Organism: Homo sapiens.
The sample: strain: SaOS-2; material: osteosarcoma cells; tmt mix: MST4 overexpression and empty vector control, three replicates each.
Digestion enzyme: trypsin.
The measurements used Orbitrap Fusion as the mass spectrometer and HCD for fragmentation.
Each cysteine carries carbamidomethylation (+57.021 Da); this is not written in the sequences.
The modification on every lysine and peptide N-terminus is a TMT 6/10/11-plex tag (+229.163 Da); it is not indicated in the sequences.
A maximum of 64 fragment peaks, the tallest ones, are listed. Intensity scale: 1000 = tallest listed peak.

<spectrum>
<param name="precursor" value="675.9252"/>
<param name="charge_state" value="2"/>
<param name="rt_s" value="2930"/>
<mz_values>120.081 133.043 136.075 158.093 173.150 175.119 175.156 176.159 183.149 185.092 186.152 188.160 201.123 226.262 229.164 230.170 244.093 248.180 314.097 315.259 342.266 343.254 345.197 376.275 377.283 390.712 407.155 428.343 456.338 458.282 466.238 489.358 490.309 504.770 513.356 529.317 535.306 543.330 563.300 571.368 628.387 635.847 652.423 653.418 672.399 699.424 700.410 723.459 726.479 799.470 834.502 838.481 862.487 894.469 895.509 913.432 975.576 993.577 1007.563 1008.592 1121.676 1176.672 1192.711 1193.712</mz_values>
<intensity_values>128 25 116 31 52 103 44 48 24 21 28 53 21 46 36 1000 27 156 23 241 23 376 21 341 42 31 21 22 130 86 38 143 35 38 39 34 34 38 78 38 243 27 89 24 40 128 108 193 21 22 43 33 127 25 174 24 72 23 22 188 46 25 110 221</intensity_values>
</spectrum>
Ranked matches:
1. IIGDAYLK [0.99]
Chemical formula: C58[13C]8H109N11[15N]2O16; Calculated monoisotopic mass: 1349.8324 Da; Intensity explained: 63%; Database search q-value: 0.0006
Peak labels: 136.075 (immonium Y) | 230.170 (intact tag) | 244.093 (internal GDA) | 315.259 (a1) | 343.254 (b1) | 376.275 (y1) | 407.155 (internal GDAY) | 428.343 (a2) | 456.338 (b2) | 489.358 (y2) | 513.356 (b3) | 628.387 (b4) | 652.423 (y3) | 699.424 (b5) | 723.459 (y4) | 838.481 (y5) | 862.487 (b6) | 895.509 (y6) | 975.576 (b7) | 1008.592 (y7)